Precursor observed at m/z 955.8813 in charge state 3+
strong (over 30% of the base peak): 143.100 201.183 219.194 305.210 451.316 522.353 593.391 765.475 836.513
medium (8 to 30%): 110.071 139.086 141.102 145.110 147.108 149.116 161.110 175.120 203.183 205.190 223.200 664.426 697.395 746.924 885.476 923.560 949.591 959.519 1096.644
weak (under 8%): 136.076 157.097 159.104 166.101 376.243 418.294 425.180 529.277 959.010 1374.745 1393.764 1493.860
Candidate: (itraq8)-AK(itraq8)DVNQEVYNFLATAAAK(itraq8)
Chance of being right: 99%
Modifications: an iTRAQ 8-plex tag on the N-terminus, an iTRAQ 8-plex tag on K2 and an iTRAQ 8-plex tag on K18
Calculated monoisotopic mass: 2864.6164 Da
Matched intensity: 45%
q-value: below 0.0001
Protein: Aconitate hydratase, mitochondrial (A0A3Q1EXI7)
Protein's organism: Acanthochromis polyacanthus
Precursor neutral mass: 2864.622 Da
Ions assigned:
136.08	imm Y
305.21	whole tag
376.24	b1
425.18	internal YNF
451.32	y1
522.35	y2
593.39	y3
664.43	y4
697.40	b7^2
746.92	b8^2
765.48	y5
836.51	y6
885.48	b10^2
923.56	b3
949.59	y7
959.01	b11^2
959.52	b11^2 iso1
1096.64	y8
1393.76	b7

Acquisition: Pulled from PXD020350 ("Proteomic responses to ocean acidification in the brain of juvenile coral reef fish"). The sample derives from Acanthochromis polyacanthus. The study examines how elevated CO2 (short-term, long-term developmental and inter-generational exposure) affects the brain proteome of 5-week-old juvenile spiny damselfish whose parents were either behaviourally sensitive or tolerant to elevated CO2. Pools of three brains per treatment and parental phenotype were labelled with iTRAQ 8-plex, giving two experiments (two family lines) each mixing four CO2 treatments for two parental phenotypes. Whole brain proteins from AllPrep flow-through, acetone precipitated, urea lysis, trypsin digestion, Sep-Pak desalting, iTRAQ 8-plex labelling of pooled samples, SCX fractionation into 15 fractions, nanoLC-MS/MS on Q Exactive HF, positive mode, top-10 HCD, three technical replicates. Cleaved with trypsin. For these measurements the instrument was Q Exactive HF.